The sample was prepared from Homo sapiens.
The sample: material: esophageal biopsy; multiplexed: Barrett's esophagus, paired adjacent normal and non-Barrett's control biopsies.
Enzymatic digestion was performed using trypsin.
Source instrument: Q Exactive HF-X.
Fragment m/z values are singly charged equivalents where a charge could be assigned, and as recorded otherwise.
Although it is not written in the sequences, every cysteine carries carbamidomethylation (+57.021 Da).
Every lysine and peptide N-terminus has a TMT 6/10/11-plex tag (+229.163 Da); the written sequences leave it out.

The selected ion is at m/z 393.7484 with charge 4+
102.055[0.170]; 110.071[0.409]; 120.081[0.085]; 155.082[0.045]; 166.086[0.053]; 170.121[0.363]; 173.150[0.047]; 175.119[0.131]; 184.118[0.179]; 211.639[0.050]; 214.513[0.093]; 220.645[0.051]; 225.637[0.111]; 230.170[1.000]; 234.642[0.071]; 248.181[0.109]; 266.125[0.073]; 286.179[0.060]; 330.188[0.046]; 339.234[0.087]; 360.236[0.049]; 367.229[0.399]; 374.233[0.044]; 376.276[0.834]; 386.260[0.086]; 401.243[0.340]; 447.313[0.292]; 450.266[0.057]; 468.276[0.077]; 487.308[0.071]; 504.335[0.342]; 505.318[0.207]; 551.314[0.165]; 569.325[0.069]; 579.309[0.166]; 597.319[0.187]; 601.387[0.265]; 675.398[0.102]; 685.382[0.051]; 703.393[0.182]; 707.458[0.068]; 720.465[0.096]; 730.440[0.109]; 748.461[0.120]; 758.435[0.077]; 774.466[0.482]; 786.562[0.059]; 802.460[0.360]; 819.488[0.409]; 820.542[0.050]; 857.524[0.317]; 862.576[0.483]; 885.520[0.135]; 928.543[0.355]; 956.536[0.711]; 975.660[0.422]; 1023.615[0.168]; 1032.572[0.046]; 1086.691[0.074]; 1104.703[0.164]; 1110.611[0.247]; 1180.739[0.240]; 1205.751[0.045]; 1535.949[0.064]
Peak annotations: y1 at 376.28 | y2 at 505.32 | y3 at 862.58 | y4 at 975.66 | y5 at 1104.70 | y6 at 1205.75 | b1 at 367.23 | b1(2+) at 184.12 | b2 at 468.28 | b2(2+) at 234.64 | b3 at 597.32 | y2-H2O at 487.31 | y5-H2O at 1086.69 | b2-H2O at 450.27 | b2-H2O(2+) at 225.64 | b3-H2O at 579.31 | a1 at 339.23 | a3 at 569.33 | immonium E at 102.06 | immonium H at 110.07 | cleaved tag at 230.17
Likeliest peptide: HTELKEK
Estimated probability: 99%
PTMs: only the fixed ones | Calculated mass: 1570.9651 Da | Precursor mass error: -0.4 ppm | Matched intensity: 42% | Backbone bonds with an ion: 6 of 6 | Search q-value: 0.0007 | Species: Homo sapiens | Precursor neutral mass: 1570.964 Da